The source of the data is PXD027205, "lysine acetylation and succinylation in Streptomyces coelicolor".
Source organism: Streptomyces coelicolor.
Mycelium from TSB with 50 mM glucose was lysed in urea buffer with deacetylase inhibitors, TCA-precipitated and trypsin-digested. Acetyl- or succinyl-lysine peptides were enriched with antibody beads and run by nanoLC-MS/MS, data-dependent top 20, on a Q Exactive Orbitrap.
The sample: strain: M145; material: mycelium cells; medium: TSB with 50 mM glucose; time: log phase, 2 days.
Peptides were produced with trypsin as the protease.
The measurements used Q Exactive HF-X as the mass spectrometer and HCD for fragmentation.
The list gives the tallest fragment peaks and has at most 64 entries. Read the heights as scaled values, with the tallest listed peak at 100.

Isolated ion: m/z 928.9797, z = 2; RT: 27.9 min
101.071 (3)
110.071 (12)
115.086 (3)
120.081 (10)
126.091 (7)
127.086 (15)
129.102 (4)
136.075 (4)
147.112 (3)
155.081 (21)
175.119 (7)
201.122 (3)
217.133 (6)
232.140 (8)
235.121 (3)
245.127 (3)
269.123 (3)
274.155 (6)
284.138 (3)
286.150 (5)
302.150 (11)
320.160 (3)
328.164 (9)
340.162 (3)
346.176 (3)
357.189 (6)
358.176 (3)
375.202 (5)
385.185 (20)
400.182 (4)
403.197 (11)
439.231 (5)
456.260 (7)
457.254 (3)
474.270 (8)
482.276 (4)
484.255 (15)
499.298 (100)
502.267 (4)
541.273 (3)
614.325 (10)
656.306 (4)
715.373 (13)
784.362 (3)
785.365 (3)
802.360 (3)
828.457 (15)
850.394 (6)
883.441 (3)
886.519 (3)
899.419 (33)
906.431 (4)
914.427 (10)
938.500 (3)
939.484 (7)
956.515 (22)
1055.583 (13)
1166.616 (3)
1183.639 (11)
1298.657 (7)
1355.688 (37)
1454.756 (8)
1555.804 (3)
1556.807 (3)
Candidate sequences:
  GPFTVGDQVQLTDPK[+42.0106]GR (near certain)
Elemental formula: C81H129N23O27; Calculated mass: 1855.9428 Da; Mass error: +1.1 ppm; Intensity explained: 77%; Backbone bonds with an ion: 14 of 16; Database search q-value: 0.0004
Annotated peaks:
y4 499.298
y12 1355.688
y8 956.515
b2 155.081
b4-H2O 385.185
a2 127.086
y7 828.457
b5-H2O 484.255
y6 715.373
y9 1055.583
y10 1183.639
b3 302.150
b4 403.197
immonium F 120.081
y5 614.325
PFT-H2O internal 328.164
a5 474.270
y13 1454.756
y2 232.140
immonium K(ac)-NH3 126.091
y11 1298.657
y1 175.119
y8-NH3 939.484
PF-CO internal 217.133
a3 274.155
a4 375.202
b5 502.267
y4-NH3 482.276
b7-H2O 656.306
VGDQ internal 400.182
b3-H2O 284.138
y14 13C 1556.807
y10-NH3 1166.616
y14 1555.804
PFT internal 346.176
immonium Q 101.071
y8-H2O 938.500
PF internal 245.127
b6-H2O 541.273
TV internal 201.122
b8-H2O 784.362